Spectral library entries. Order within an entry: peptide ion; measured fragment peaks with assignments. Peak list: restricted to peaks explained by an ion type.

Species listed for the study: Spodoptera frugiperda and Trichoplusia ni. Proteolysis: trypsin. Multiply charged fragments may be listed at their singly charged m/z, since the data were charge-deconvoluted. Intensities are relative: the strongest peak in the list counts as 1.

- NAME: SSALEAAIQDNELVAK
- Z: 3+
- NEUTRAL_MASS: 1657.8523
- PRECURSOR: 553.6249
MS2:
129.102, int 0.06 = y(1)-H2O
147.077, int 0.21 = a(2)
147.113, int 0.21 = y(1)
157.061, int 0.07 = b(2)-H2O
157.134, int 0.22 = int. AL-CO
171.114, int 0.06 = int. VA
175.071, int 0.08 = b(2)
185.129, int 0.21 = int. AL
215.140, int 0.06 = int. LE-CO
218.150, int 0.33 = y(2)
228.098, int 0.30 = b(3)-H2O
242.150, int 0.07 = int. IQ
243.133, int 0.07 = int. LE
244.092, int 0.16 = int. QD
246.109, int 0.05 = b(3)
314.172, int 0.21 = int. ALE
317.220, int 0.23 = y(3)
359.120, int 0.09 = int. DNE
385.207, int 0.17 = int. ALEA
430.301, int 0.08 = y(4)
472.207, int 0.08 = int. DNEL
488.234, int 0.06 = b(5)
559.270, int 0.24 = b(6)
612.296, int 0.08 = b(7)-H2O
630.312, int 0.38 = b(7)
673.394, int 0.08 = y(6)
788.415, int 0.96 = y(7)
898.467, int 0.15 = y(8)-H2O
899.454, int 0.75 = y(8)-NH3
916.478, int 1.00 = y(8)
Estimated confidence: secure